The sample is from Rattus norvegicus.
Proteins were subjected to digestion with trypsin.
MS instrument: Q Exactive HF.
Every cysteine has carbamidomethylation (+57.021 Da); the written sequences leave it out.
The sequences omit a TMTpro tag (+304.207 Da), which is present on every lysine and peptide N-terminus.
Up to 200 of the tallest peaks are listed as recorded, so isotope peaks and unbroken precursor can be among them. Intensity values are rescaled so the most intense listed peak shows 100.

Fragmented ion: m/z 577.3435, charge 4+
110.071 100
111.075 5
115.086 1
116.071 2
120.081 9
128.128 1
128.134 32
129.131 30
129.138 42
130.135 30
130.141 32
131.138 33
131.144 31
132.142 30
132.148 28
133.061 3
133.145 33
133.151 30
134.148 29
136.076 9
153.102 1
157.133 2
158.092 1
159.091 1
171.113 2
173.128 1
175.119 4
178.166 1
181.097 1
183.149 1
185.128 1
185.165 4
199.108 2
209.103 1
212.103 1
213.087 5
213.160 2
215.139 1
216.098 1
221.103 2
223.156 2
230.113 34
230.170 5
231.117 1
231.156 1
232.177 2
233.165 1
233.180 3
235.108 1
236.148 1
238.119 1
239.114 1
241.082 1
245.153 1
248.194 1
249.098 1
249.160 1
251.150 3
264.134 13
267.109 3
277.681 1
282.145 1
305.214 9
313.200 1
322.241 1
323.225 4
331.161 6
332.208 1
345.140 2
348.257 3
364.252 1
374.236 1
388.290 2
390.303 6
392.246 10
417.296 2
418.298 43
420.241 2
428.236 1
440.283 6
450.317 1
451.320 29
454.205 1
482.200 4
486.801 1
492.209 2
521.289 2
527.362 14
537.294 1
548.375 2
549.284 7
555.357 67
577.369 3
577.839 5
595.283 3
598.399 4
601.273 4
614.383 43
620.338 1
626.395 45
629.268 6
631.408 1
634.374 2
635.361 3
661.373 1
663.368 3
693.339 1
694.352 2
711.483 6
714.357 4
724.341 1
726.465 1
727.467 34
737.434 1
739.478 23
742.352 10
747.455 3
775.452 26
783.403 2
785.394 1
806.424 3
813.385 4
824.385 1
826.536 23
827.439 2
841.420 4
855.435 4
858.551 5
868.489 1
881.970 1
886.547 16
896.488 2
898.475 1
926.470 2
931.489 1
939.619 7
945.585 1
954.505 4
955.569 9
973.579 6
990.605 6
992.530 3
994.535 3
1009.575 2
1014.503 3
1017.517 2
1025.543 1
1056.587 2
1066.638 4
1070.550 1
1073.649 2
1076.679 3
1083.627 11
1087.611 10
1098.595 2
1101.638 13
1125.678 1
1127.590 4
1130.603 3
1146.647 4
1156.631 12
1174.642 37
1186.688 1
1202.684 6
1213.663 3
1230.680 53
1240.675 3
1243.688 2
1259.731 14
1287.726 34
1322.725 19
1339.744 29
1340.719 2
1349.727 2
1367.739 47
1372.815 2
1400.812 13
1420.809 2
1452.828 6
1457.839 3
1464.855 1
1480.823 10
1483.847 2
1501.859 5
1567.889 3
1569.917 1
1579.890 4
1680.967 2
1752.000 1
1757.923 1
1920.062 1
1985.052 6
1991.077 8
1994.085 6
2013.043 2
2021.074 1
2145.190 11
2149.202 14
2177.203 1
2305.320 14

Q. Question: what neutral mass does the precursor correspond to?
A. 2305.345 Da, i.e. (m/z − 1.00728) × 4.

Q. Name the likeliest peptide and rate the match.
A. LHALFSQEHLVIYK
Chance of being right: 99%
Lower-ranked matches: -

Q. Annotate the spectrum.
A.
- y1, 451.320
- y2, 614.383
- y3, 727.467
- y4, 826.536
- y5, 939.619
- y6, 1076.679
- y9, 1420.809
- y10, 1567.889
- y11, 1680.967
- y12, 1752.000
- b1, 418.298
- b2, 555.357
- b3, 626.395
- b4, 739.478
- b5, 886.547
- b6, 973.579
- b7, 1101.638
- b8, 1230.680
- b9, 1367.739
- b10, 1480.823
- b11, 1579.890
- b6-H2O, 955.569
- b7-H2O, 1083.627
- b8-NH3, 1213.663
- b9-H2O, 1349.727
- a1, 390.303
- a2, 527.362
- a3, 598.399
- a4, 711.483
- a5, 858.551
- a6, 945.585
- a7, 1073.649
- a8, 1202.684
- a9, 1339.744
- a10, 1452.828
- AL-CO internal, 157.133
- AL internal, 185.128
- LV-CO internal, 185.165
- HA internal, 209.103
- LV internal, 213.160
- SQ internal, 216.098
- HL-CO internal, 223.156
- FS internal, 235.108
- EH-CO internal, 239.114
- EH-H2O internal, 249.098
- HL internal, 251.150
- EH internal, 267.109
- SQE internal, 345.140
- SQEH internal, 482.200
- FSQE internal, 492.209
- immonium H, 110.071
- immonium F, 120.081
- immonium Y, 136.076
- intact tag, 305.214
- reporter, 128.128
- reporter, 128.134
- reporter, 129.131
- reporter, 129.138
- reporter, 130.135
- reporter, 130.141
- reporter, 131.138
- reporter, 131.144
- reporter, 132.142
- reporter, 132.148
- reporter, 133.145
- reporter, 133.151
- reporter, 134.148
- immonium H iso1, 111.075

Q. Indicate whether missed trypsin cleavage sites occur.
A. No.